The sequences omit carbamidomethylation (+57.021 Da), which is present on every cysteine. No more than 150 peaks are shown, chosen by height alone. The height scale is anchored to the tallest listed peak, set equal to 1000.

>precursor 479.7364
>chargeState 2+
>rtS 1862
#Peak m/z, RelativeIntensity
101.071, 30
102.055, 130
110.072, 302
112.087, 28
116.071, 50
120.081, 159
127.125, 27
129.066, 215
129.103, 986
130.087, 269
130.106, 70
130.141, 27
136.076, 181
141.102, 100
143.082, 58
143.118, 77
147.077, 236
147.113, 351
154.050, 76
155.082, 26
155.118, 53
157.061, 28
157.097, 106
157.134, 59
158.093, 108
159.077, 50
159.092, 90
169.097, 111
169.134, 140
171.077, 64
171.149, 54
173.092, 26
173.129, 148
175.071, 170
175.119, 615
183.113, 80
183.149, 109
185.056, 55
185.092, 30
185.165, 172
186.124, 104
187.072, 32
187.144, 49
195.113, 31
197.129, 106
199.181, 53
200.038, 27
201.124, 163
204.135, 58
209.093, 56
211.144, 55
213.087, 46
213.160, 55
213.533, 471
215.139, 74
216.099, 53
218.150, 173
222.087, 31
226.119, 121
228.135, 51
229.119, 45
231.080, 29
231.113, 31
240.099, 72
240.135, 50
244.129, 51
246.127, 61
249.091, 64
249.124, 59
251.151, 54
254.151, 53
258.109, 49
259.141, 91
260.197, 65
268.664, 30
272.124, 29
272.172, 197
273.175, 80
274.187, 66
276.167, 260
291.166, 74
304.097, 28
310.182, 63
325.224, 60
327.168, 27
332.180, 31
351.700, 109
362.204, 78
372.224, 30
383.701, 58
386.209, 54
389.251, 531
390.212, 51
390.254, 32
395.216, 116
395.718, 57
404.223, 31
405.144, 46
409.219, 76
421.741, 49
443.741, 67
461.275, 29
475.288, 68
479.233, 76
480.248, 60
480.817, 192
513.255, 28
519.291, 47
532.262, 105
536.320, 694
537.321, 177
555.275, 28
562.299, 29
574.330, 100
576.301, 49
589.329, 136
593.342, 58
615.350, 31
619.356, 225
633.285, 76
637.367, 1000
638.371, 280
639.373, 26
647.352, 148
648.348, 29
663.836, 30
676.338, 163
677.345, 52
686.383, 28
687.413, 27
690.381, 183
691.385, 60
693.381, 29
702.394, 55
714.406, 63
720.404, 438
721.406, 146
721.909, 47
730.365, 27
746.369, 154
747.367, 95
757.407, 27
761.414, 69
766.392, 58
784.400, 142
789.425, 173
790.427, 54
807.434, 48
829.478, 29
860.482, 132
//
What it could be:
1. SSM[Oxidation]TFLTR	near certain
Modified residues: oxidation on M3
Molecular formula: C40H67N11O14S
Calculated monoisotopic mass: 957.4590 Da
Precursor mass error: -0.8 ppm
Explained intensity: 35%
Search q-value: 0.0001
Precursor neutral mass: 957.458 Da
Matched peaks:
- imm R-NH3, 112.09
- imm F, 120.08
- a2, 147.08
- b2-H2O, 157.06
- y1-NH3, 158.09
- b2, 175.07
- y1, 175.12
- b3-CH4SO, 258.11
- y2-NH3, 259.14
- y4 2+, 268.66
- y2, 276.17
- b3-H2O, 304.10
- y5-H2O 2+, 310.18
- y3-NH3, 372.22
- y6-H2O 2+, 383.70
- y3, 389.25
- y3 iso1, 390.25
- b4-H2O, 405.14
- y4-NH3, 519.29
- y4, 536.32
- y4 iso1, 537.32
- y5-H2O, 619.36
- y5, 637.37
- y5 iso1, 638.37
- y5 iso2, 639.37
- y6-CH4SO, 720.40
- y6-CH4SO iso1, 721.41
- y6-H2O, 766.39
- y6, 784.40
- y7-CH4SO, 807.43

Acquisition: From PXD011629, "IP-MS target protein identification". The sample: material: SDS-PAGE gel band of immunoprecipitate; treatment: immunoprecipitation with monoclonal antibody; extract: antibody pull-down, in-gel digest. Digestion enzyme: trypsin. How were the ions fragmented? By HCD.